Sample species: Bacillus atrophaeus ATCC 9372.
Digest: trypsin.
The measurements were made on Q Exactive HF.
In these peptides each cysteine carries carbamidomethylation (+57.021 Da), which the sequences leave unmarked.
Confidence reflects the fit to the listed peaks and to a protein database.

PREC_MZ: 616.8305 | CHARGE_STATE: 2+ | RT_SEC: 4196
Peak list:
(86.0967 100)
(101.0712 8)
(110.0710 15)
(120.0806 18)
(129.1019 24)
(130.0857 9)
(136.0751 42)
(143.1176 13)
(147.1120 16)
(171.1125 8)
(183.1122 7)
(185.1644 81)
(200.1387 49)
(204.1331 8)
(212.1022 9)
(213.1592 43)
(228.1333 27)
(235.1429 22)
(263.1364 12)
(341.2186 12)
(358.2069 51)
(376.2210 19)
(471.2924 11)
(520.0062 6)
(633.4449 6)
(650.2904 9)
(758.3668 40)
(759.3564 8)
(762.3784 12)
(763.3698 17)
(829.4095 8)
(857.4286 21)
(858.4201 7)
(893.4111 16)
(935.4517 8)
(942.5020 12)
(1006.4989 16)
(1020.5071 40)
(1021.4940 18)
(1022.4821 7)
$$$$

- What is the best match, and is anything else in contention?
  IVYVGDDLPNK
Confidence in the match: 0.99
Lower-ranked matches: none

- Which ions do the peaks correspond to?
  147.11 y1, 358.21 y3, 471.29 y4, 758.37 y7, 857.43 y8, 1020.51 y9, 213.16 b2, 376.22 b3, 762.38 b7, 129.10 y1-18, 130.09 y1-17, 185.16 a2, 212.10 int. PN, 235.14 int. VY-28, 263.14 int. VY, 86.10 Imm-L/I, 136.08 Imm-Y

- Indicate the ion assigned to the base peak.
  The annotation at m/z 86.0967 is Imm-L/I, which stands for the immonium ion of leucine or isoleucine.

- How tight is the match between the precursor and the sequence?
  m/z calculated: 616.8297. Resulting error: +1.3 ppm.

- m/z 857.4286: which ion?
  You are looking at y8 at m/z 857.4286, which corresponds to the last 8 residues (VGDDLPNK), charge 1+.